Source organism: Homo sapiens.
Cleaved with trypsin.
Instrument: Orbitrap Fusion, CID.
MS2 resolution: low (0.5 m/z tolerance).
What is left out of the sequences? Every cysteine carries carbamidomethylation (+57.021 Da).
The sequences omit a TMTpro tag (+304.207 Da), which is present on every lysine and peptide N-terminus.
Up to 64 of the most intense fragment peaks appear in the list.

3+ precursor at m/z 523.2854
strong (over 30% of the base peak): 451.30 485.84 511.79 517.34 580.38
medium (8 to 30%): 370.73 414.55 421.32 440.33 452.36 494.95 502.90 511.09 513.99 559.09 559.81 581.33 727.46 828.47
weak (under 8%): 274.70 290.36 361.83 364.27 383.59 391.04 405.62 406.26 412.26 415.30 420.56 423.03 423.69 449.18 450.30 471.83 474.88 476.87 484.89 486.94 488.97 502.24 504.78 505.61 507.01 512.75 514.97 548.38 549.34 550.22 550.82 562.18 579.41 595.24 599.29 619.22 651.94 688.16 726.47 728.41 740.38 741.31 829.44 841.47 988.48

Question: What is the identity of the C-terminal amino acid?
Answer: Lysine (K)

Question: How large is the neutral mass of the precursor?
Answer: That works out to 1566.834 Da: (m/z − 1.00728) × 3.

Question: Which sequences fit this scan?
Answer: FFQTCEK
Confidence: 99%
Runners-up: -

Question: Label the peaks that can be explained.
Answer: 370.73 -> y(3)^2+ | 414.55 -> b(4)^2+ | 421.32 -> y(4)^2+ | 451.30 -> y(1) | 494.95 -> b(5)^2+ | 517.34 -> parent-18^3+ | 559.09 -> y(6)^2+ or b(6)^2+ | 580.38 -> y(2) | 599.29 -> b(2) | 727.46 -> b(3) | 728.41 -> b(3) iso1 | 740.38 -> y(3) | 741.31 -> y(3) iso1 | 828.47 -> b(4) | 829.44 -> b(4) iso1 | 841.47 -> y(4) | 988.48 -> b(5)

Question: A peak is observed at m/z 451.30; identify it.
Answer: m/z 451.30 is y(1): the last residue (K), charge 1+.

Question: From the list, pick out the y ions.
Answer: y1, y2, y3 and y4.